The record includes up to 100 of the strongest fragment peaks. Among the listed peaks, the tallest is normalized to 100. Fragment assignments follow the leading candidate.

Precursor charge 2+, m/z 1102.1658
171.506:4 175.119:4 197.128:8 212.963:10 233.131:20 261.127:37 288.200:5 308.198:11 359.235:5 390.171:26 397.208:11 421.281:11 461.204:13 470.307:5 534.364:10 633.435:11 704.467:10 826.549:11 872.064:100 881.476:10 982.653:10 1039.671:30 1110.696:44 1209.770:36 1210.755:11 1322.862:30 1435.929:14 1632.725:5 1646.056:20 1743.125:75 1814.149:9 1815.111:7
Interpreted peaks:
y1 +R: 175.119
y2 +L: 288.200
y3 +A: 359.235
y8: 826.549
y10 +GV: 982.653
y11 +G: 1039.671
y12 +A: 1110.696
y13 +V: 1209.770
y14 +L: 1322.862
y15 +L: 1435.929
y17 +PL: 1646.056
y18 +P: 1743.125
y18^2: 872.064
y19 +A: 1814.149
b2 +M(ox)L: 261.127
b3 +E: 390.171
b4 +A: 461.204
b8: 881.476
b2-64: 197.128
b4-64: 397.208
a2: 233.131
int. PPL: 308.198
int. PPLL: 421.281
int. PPLLL: 534.364
int. PPLLLV: 633.435
Call: M(ox)LEAPPLLLVAGGVGLALLALR
Certainty: 0.99
Calculated mass: 2202.3174 Da | Backbone bonds with an ion: 14 of 21 | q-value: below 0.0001 | From protein: Catechol O-methyltransferase (COMT, A7MBI7) | Precursor neutral mass: 2202.317 Da

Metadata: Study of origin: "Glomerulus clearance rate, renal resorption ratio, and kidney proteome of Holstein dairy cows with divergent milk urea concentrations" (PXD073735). Species: Bos taurus. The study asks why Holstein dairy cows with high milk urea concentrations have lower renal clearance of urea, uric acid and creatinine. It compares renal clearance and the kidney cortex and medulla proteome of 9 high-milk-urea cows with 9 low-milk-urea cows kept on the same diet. Experimental condition: strain: German Holstein; material: kidney cortex and medulla; medium: total mixed ration, 15% crude protein. Digestion: trypsin. Spectra from Q Exactive HF.